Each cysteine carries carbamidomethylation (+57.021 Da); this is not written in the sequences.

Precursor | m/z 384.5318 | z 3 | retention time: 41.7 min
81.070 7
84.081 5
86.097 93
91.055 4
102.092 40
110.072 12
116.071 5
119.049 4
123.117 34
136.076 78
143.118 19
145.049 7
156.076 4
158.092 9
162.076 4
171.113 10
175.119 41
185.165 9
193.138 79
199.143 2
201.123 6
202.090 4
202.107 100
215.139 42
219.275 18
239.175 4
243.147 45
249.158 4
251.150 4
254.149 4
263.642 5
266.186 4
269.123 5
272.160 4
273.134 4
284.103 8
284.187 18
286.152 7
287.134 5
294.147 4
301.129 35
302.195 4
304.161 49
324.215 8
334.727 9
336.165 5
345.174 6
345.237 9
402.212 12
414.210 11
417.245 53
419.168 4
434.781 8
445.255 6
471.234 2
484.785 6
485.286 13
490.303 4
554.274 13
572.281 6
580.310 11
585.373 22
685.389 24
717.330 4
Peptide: YHLGTYIER 99%
Mods: none; Formula: C53H78N14O15; Bonds covered: 7 of 8; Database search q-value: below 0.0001; From protein: 2-oxoglutarate dehydrogenase, mitochondrial (Ogdh1, A8JNU6); Measured neutral mass: 1150.574 Da
Ion assignments:
86.097	Imm-L/I
110.072	Imm-H
136.076	Imm-Y
143.118	int. LG-CO
158.092	y1-NH3
171.113	int. LG
175.119	y1
251.150	int. HL
254.149	int. LGT-H2O
272.160	int. LGT
273.134	a2
286.152	y2-H2O
287.134	y2-NH3
301.129	b2
304.161	y2
414.210	b3
417.245	y3
471.234	b4
554.274	b5-H2O
572.281	b5
580.310	y4
717.330	b6-H2O

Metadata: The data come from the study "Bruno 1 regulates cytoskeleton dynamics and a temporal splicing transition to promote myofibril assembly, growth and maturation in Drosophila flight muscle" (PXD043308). Taxon: Drosophila melanogaster. Sample conditions: material: flight muscle. Cleavage enzyme: trypsin. The measurements used Q Exactive HF as the mass spectrometer and HCD for fragmentation.